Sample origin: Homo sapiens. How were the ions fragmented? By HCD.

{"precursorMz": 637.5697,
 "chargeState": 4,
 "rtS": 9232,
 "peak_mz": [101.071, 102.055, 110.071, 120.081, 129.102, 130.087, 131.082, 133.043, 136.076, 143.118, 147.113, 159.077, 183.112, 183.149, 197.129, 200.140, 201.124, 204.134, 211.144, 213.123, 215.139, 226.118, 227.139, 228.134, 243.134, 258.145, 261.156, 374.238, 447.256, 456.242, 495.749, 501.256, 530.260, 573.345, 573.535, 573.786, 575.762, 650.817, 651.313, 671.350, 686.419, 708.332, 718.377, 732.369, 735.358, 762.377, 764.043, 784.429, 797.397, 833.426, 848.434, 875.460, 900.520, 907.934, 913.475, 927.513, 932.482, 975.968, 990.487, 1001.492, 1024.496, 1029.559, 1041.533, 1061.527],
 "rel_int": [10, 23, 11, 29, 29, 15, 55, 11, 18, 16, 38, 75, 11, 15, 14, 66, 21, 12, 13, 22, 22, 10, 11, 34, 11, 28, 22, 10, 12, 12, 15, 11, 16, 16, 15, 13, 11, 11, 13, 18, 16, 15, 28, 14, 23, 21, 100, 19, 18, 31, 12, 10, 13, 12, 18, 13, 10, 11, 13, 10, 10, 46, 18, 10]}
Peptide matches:
  SAVPLEHGEVIDC[Carbamidomethyl]VQELSHSVNK (near certain, 99%)
Modifications: carbamidomethylation on C13; Elemental formula: C108H175N31O38S; Calculated mass: 2546.2435 Da; Bonds covered: 12 of 22; Protein: Conserved oligomeric Golgi complex subunit 7 (COG7, P83436); Location: 375-397; Protein's organism: Homo sapiens; Observed mass: 2546.250 Da; Stretches of unproven order: S1-A2, P4-E6, H7-I11, C13-V14, S18-H19, S20-V21
Annotated peaks: 764.043 = y20+++, 159.077 = b2, 131.082 = y2++, 147.113 = y1, 129.102 = y1-H2O, 258.145 = b3, 102.055 = immonium E, 261.156 = y2, 784.429 = y7, 913.475 = y8, 1041.533 = y9, 671.350 = y6, 708.332 = y12++, 130.087 = y1-NH3, 447.256 = y4, 975.968 = y17++, 110.071 = immonium H, 501.256 = b10-H2O++, 133.043 = immonium C(cam), 650.817 = y11++, 101.071 = immonium Q